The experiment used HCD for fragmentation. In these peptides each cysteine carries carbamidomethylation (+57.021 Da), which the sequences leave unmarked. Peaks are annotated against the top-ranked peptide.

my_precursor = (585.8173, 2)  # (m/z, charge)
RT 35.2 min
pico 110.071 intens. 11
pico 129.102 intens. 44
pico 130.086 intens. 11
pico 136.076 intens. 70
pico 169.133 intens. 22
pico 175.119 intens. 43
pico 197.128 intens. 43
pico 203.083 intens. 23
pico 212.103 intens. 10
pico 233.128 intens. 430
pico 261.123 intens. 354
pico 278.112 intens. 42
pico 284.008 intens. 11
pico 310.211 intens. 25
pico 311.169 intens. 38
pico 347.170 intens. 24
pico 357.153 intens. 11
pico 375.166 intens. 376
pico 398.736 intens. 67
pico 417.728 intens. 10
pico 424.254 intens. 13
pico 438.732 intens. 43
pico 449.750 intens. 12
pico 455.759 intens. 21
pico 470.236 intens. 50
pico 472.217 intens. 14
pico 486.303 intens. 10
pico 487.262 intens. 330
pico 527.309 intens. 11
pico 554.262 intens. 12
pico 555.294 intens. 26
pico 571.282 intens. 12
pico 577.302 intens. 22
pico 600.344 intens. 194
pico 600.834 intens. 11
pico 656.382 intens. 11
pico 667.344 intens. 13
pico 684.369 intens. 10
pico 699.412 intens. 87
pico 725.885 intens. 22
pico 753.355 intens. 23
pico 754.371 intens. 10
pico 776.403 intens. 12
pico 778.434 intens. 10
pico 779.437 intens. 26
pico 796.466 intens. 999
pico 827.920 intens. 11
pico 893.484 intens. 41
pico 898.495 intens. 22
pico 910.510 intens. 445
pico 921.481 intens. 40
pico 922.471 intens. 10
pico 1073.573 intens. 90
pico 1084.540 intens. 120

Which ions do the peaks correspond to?
ion	m/z
y1	175.119
y4	487.262
y5	600.344
y6	699.412
y7	796.466
y7^2+	398.736
y8	910.510
y8^2+	455.759
y9	1073.573
b2	261.123
b3	375.166
b4	472.217
b5	571.282
b6	684.369
y4-NH3	470.236
y7-NH3	779.437
y8-NH3	893.484
b3-H2O	357.153
b5-NH3	554.262
b6-NH3	667.344
a2	233.128
a3	347.170
precursor-NH3^2+	577.302
int. PV-CO	169.133
int. PV	197.128
int. NP	212.103
int. YN	278.112
int. PVL	310.211
int. NPV	311.169
int. NPVL	424.254
imm. Y	136.076

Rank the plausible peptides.
PYNPVLPTNR
Conf.: 99%